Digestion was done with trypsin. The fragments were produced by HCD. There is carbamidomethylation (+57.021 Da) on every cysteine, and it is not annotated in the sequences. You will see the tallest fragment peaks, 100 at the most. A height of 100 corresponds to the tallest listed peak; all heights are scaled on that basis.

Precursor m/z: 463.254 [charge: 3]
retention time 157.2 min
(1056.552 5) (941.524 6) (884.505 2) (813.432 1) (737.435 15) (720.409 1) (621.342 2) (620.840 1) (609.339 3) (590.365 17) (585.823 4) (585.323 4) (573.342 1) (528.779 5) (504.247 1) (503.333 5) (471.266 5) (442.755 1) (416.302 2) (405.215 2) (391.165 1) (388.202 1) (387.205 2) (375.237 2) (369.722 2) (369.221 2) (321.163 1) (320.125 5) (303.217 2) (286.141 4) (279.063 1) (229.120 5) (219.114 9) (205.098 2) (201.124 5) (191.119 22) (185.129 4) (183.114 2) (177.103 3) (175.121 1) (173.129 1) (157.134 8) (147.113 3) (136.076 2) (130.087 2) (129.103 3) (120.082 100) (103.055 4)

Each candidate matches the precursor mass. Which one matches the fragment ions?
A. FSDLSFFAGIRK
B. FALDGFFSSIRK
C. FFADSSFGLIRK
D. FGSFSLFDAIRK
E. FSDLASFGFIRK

FALDGFFSSIRK, choice B.

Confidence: 0.99
Interpreted peaks: imm F at 120.082; a2 at 191.119; y5 at 590.365; y6 at 737.435; b2 at 219.114; int AL-CO at 157.134; y8 at 941.524; y4 at 503.333; y9^2+ at 528.779; int DGF at 320.125; y9 at 1056.552; int SI at 201.124; y8^2+ at 471.266; int LD at 229.120; int LDG at 286.141; int AL at 185.129; y10^2+ isotope at 585.823; y10^2+ at 585.323; int GF-CO at 177.103; y1-H2O at 129.103; y1 at 147.113; y6^2+ at 369.221; int GF at 205.098; y3 at 416.302; y2 at 303.217; y7 at 884.505; y1-NH3 at 130.087; int SI-H2O at 183.114; int SI-CO at 173.129; y5-NH3 at 573.342; y11^2+ at 620.840; y7^2+ at 442.755; b5 at 504.247; y6-NH3 at 720.409